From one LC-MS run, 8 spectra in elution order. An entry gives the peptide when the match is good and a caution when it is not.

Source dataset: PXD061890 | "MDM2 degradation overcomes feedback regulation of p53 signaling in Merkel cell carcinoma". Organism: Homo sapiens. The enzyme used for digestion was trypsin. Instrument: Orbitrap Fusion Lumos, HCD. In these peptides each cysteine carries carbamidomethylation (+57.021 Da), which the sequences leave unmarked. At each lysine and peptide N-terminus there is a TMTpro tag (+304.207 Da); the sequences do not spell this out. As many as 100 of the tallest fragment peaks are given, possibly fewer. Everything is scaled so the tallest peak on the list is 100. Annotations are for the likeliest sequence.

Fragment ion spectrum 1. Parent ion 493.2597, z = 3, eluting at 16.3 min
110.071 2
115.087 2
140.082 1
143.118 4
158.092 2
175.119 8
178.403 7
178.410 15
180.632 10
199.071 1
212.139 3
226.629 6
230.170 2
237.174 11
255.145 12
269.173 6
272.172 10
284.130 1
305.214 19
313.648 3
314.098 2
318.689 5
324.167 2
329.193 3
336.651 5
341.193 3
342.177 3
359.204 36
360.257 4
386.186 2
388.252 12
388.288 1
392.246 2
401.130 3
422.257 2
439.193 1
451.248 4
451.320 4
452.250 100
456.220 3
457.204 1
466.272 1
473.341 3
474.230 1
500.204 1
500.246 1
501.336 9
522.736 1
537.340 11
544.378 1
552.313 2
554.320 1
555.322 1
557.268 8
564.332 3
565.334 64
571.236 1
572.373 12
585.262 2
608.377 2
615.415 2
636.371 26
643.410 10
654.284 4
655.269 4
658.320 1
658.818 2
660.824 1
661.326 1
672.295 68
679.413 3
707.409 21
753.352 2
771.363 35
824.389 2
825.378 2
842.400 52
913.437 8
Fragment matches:
y1-NH3: 158.092
y1: 175.119
internal DT(-18.01): 199.071
y2-NH3: 255.145
y2: 272.172
cleaved tag: 305.214
internal DT(-18.01)D: 314.098
y6 2+: 336.651
y3-H2O: 341.193
y3-NH3: 342.177
y3: 359.204
y7 2+: 386.186
internal DT(-18.01)DS: 401.130
b1: 452.250
y4-H2O: 456.220
y4-NH3: 457.204
y4: 474.230
b2-CH4SO: 501.336
a2: 537.340
y5: 557.268
b2: 565.334
b3-CH4SO: 572.373
a3: 608.377
b3: 636.371
b4-CH4SO: 643.410
y6-H2O: 654.284
y6-NH3: 655.269
y6: 672.295
a4: 679.413
b4: 707.409
y7-H2O: 753.352
y7: 771.363
y8-H2O: 824.389
y8-NH3: 825.378
y8: 842.400
y9: 913.437
Likeliest peptide: M(+15.99)IAAVDT(-18.01)DSPR
Chance of being right: 0.75
Close rivals: M(+15.99)IAAVDTD(-18.01)SPR (0.10); M(+15.99)IAAVD(-18.01)TDSPR (0.05)
The site of the modification is ambiguous.
Measured neutral mass: 1476.757 Da

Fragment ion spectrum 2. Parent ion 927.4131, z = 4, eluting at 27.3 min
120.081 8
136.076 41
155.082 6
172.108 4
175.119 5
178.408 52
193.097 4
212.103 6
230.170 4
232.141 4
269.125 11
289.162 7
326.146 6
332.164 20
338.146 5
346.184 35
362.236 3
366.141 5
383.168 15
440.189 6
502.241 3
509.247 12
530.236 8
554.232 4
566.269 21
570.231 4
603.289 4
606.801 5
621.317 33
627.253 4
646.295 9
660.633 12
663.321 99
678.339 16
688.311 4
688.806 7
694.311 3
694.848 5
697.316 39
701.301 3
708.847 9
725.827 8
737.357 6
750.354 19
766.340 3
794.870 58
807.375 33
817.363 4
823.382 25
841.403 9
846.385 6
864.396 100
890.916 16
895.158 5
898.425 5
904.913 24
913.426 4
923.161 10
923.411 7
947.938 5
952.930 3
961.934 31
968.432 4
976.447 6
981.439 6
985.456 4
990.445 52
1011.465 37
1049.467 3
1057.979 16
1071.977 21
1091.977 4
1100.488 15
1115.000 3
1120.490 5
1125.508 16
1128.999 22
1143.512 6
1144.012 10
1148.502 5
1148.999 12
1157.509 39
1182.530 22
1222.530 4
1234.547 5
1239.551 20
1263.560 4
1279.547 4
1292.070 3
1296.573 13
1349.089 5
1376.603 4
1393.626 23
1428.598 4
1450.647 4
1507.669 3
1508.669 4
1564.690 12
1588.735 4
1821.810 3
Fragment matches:
imm(F): 120.081
imm(Y): 136.076
internal GP: 155.082
y1: 175.119
internal GGP: 212.103
y2: 232.141
internal GGGP: 269.125
y3: 289.162
y7 2+: 332.164
y4: 346.184
b1: 362.236
internal PGGGN: 383.168
y5: 509.247
internal PGGGNF: 530.236
y6: 566.269
b10 2+: 606.801
b4: 621.317
y7-NH3: 646.295
y7: 663.321
b5: 678.339
y16-H2O 2+: 688.311
y16-NH3 2+: 688.806
y16 2+: 697.316
b12 2+: 708.847
y17 2+: 725.827
b13 2+: 737.357
y8: 750.354
b14 2+: 794.870
y9: 807.375
b15 2+: 823.382
b6: 841.403
y10-H2O: 846.385
y10: 864.396
b7: 898.425
b16 2+: 904.913
parent-NH3 4+: 923.161
parent-NH3 4+ isotope: 923.411
b17-H2O 2+: 952.930
b17 2+: 961.934
b18-H2O 2+: 981.439
b8: 985.456
b18 2+: 990.445
y11: 1011.465
b19 2+: 1071.977
b20-NH3 2+: 1091.977
b20 2+: 1100.488
b21-NH3 2+: 1120.490
y12: 1125.508
b21 2+: 1128.999
b22-H2O 2+: 1148.502
b22-NH3 2+: 1148.999
b22 2+: 1157.509
y13: 1182.530
y14-NH3: 1222.530
b24 2+: 1234.547
y14: 1239.551
y15-NH3: 1279.547
y15: 1296.573
y16-NH3: 1376.603
y16: 1393.626
y17: 1450.647
y18: 1507.669
y18 isotope: 1508.669
y19: 1564.690
b14: 1588.735
Likeliest peptide: GGSDGYGSGR(+14.02)GFGDGYNGYGGGPGGGNFGGSPGYGGGR
Chance of being right: 0.85
Close rivals: none of these (0.15)
Modifications: methylation on R10; Measured neutral mass: 3705.623 Da

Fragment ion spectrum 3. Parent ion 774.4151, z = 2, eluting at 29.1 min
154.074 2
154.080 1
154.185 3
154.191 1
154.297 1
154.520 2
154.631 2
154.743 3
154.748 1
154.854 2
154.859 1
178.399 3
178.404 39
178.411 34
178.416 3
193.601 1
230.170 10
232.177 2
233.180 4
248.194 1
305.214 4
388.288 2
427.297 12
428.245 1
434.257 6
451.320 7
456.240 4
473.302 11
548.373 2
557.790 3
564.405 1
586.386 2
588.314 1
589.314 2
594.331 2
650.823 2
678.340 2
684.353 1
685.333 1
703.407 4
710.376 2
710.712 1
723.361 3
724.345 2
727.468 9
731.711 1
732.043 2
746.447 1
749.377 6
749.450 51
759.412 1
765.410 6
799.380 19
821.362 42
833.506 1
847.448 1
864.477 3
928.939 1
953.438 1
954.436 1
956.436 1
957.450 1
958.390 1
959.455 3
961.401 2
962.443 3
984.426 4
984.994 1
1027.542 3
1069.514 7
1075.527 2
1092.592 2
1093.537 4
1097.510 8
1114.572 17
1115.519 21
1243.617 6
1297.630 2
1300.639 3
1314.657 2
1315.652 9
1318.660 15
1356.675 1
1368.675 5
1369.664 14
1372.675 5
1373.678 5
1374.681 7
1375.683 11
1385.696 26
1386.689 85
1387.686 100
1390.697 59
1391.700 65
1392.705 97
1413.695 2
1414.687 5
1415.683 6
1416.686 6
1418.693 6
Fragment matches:
cleaved tag: 305.214
b1: 434.257
y1: 451.320
y6 2+: 557.790
y2: 564.405
b3: 684.353
y3: 727.468
parent-H2O 2+: 765.410
b4: 821.362
y4-NH3: 847.448
y4: 864.477
a5: 956.436
b5: 984.426
y5: 1027.542
a6: 1069.514
b6: 1097.510
y6: 1114.572
Likeliest peptide: ESYDYLK, carrying a sodium ion in place of a proton (+21.982 Da) at an undetermined site
Chance of being right: 0.40
Close rivals: none of these (0.60)
Measured neutral mass: 1546.816 Da

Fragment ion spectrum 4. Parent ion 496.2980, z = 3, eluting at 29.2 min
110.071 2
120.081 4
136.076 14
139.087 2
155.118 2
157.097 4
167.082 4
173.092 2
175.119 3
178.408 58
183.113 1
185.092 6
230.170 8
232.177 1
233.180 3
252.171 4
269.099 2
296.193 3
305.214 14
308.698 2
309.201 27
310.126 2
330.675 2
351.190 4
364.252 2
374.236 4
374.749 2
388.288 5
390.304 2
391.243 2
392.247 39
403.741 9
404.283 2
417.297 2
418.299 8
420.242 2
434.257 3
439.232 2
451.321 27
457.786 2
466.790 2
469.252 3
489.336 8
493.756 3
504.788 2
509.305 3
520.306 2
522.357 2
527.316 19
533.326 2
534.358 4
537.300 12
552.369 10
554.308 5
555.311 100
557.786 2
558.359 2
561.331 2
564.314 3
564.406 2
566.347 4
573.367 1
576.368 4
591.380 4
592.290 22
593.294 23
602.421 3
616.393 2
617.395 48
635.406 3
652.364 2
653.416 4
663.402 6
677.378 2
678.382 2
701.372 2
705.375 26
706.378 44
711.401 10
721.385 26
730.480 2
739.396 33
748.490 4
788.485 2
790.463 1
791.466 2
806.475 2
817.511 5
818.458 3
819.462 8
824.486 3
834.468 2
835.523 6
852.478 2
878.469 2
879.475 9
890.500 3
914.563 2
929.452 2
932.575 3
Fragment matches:
imm(Y): 136.076
internal PS-CO: 157.097
internal PS-H2O: 167.082
internal PS: 185.092
cleaved tag: 305.214
y3-H2O 2+: 309.201
a1: 364.252
y4 2+: 374.749
b1: 392.247
y1: 451.321
y6-H2O 2+: 457.786
y6 2+: 466.790
a2: 527.316
y2-H2O: 534.358
b2-H2O: 537.300
y2: 552.369
b2: 555.311
y3-H2O: 617.395
y3: 635.406
b3: 652.364
a4: 711.401
b4-H2O: 721.385
y4-H2O: 730.480
b4: 739.396
y4: 748.490
y5-H2O: 817.511
a5: 824.486
b5-H2O: 834.468
y5: 835.523
b5: 852.478
y6-H2O: 914.563
y6: 932.575
Likeliest peptide: SYPSLT(-18.01)TK
Chance of being right: 0.85
Close rivals: none of these (0.15)
Modifications: dehydration on T6; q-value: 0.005; Measured neutral mass: 1485.872 Da

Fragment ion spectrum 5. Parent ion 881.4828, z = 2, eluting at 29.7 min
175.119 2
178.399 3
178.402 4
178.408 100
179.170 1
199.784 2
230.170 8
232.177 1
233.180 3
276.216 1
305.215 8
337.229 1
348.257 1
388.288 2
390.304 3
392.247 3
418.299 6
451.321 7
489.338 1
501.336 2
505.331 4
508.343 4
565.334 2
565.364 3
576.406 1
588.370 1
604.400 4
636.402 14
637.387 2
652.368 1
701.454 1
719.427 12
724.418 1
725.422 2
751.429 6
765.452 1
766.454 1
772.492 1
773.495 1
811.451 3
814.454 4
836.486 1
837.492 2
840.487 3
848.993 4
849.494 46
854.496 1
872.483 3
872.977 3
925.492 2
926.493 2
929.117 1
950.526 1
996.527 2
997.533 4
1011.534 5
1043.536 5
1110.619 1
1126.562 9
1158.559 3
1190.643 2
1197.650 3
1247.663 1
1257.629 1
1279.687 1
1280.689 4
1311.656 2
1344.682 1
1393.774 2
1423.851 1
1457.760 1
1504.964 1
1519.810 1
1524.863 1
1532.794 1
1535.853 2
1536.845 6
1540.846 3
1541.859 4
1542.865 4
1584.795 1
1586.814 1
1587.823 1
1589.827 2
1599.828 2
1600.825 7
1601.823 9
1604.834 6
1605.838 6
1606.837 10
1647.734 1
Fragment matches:
cleaved tag: 305.215
a1: 390.304
b1: 418.299
y1: 451.321
b2-CH4SO: 501.336
y2: 508.343
b2: 565.334
b3-CH4SO: 588.370
y3: 637.387
b3: 652.368
b4-CH4SO: 701.454
y4: 724.418
y4 isotope: 725.422
b4: 765.452
b4 isotope: 766.454
b5-CH4SO: 772.492
b5-CH4SO isotope: 773.495
y5: 811.451
b5: 836.486
b5 isotope: 837.492
parent-CH4SO 2+: 848.993
parent-CH4SO 2+ isotope: 849.494
parent-NH3 2+: 872.483
parent-NH3 2+ isotope: 872.977
y6: 925.492
y6 isotope: 926.493
b6: 950.526
y7: 996.527
y7 isotope: 997.533
y10-CH4SO: 1279.687
y10-CH4SO isotope: 1280.689
Likeliest peptide: LM(+15.99)SLANSSEGK at M+1
Chance of being right: 0.55
Close rivals: LM(+15.99)SLAN(+0.98)SSEGK (0.35)
Either deamidation, or the instrument picked a heavier isotope.
Measured neutral mass: 1760.951 Da (M+1 peak)

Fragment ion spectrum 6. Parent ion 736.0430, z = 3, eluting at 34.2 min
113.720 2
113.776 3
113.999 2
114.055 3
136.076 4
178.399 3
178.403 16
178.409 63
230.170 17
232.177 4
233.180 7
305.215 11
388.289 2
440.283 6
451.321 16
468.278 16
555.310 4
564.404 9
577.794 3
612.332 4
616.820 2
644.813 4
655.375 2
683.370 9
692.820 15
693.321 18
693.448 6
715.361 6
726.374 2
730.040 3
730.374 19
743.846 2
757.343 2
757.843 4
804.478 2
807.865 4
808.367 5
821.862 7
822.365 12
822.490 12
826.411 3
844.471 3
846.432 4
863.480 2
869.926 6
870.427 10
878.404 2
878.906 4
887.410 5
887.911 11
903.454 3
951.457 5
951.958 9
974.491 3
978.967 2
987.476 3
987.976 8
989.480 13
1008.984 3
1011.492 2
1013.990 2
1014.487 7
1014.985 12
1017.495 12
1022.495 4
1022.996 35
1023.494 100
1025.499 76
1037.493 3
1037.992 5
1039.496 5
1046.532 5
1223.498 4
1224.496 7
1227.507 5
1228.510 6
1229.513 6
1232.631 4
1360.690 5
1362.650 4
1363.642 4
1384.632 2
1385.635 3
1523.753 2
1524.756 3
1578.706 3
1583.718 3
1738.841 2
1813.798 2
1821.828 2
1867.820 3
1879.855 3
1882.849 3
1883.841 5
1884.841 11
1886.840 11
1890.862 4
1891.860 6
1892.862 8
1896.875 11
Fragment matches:
imm(Y): 136.076
cleaved tag: 305.215
a1: 440.283
y1: 451.321
b1: 468.278
b2: 555.310
y2: 564.404
b3: 612.332
y8 2+: 616.820
a4: 655.375
b4: 683.370
y3: 693.448
parent-H2O 3+: 730.040
parent-NH3 3+: 730.374
y4-H2O: 804.478
y4: 822.490
y13 2+: 826.411
b5: 846.432
y14 2+: 869.926
y14 2+ isotope: 870.427
b6: 903.454
b7: 974.491
y6: 1046.532
y8: 1232.631
y10: 1360.690
b11: 1384.632
b11 isotope: 1385.635
y11: 1523.753
y11 isotope: 1524.756
y14: 1738.841
Likeliest peptide: YSGAYGASVSDEELK, carrying a sodium ion in place of a proton (+21.982 Da) at an undetermined site
Chance of being right: 0.90
Measured neutral mass: 2205.107 Da

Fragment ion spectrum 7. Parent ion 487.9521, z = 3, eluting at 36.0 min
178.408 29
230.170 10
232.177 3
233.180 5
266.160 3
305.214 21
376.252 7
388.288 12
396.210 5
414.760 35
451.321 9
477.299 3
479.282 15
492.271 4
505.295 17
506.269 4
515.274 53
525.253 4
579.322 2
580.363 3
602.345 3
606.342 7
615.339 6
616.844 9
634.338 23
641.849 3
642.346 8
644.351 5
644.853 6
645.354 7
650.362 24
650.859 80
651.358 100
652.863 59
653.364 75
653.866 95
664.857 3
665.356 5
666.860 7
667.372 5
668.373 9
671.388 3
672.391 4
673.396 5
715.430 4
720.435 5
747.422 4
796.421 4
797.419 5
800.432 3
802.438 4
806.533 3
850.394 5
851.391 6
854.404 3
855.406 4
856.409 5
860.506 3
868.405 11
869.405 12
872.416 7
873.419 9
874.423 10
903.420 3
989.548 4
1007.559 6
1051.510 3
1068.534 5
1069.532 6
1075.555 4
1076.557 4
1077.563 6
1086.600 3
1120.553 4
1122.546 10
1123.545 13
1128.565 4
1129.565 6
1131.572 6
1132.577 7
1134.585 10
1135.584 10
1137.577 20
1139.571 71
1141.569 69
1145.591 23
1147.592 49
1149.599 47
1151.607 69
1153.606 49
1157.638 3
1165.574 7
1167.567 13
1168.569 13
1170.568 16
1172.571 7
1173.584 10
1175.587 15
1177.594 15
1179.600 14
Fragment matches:
cleaved tag: 305.214
b1: 376.252
y4 2+: 414.760
y1: 451.321
a2: 477.299
y5 2+: 479.282
b2: 505.295
y2: 602.345
a3: 606.342
b3: 634.338
y3: 715.430
b4: 747.422
b5: 860.506
y6: 1086.600
Likeliest peptide: AEEILEK + a sodium ion in place of a proton (+21.982 Da) (site open)
Chance of being right: 0.40
Close rivals: none of these (0.60)
Measured neutral mass: 1460.834 Da

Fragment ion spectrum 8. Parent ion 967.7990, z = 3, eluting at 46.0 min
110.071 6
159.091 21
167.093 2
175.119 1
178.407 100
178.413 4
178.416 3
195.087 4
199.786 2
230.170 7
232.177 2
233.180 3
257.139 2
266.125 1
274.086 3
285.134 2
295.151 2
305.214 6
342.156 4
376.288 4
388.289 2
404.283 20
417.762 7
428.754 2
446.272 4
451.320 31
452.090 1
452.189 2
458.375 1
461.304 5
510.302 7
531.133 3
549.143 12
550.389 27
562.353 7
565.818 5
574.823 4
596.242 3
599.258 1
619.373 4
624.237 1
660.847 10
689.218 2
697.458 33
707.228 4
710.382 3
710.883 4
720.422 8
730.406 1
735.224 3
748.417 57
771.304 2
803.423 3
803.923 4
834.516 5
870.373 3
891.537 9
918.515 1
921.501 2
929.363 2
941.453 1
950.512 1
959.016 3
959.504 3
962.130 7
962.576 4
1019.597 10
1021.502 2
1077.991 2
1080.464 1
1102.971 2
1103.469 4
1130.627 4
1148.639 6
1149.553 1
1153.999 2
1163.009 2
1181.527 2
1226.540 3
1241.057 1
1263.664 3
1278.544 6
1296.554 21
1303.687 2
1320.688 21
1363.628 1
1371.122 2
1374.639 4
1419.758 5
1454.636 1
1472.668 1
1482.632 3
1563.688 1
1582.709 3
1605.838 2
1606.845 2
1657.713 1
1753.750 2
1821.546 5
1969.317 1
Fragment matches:
imm(H): 110.071
imm(W): 159.091
internal GH-CO: 167.093
internal GH: 195.087
internal HF-CO: 257.139
internal AGH: 266.125
internal P(+15.99)C: 274.086
internal HF: 285.134
cleaved tag: 305.214
internal GHF: 342.156
a1: 376.288
b1: 404.283
y4 2+: 417.762
y5 2+: 446.272
y1: 451.320
b2: 461.304
y7 2+: 510.302
internal P(+15.99)CCD: 549.143
y2: 550.389
b3: 562.353
y8-H2O 2+: 565.818
y8 2+: 574.823
b4: 619.373
y10 2+: 660.847
y3: 697.458
y11 2+: 710.382
y11 2+ isotope: 710.883
a5: 720.422
b5-H2O: 730.406
internal P(+15.99)CCDW: 735.224
b5: 748.417
y12 2+: 803.423
y12 2+ isotope: 803.923
y4: 834.516
y5: 891.537
parent-NH3 3+: 962.130
y6: 962.576
y7: 1019.597
b7: 1021.502
b18 2+: 1102.971
b18 2+ isotope: 1103.469
y8-H2O: 1130.627
y8: 1148.639
b8: 1181.527
y9: 1263.664
b9-H2O: 1278.544
b9: 1296.554
y10: 1320.688
y11: 1419.758
a10: 1454.636
b10: 1482.632
b11-H2O: 1563.688
y12: 1605.838
y12 isotope: 1606.845
b13: 1753.750
Likeliest peptide: VGTGEP(+15.99)CCDWVGDEGAGHFVK
Chance of being right: 0.90
Modifications: oxidation on P6; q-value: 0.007; Measured neutral mass: 2900.375 Da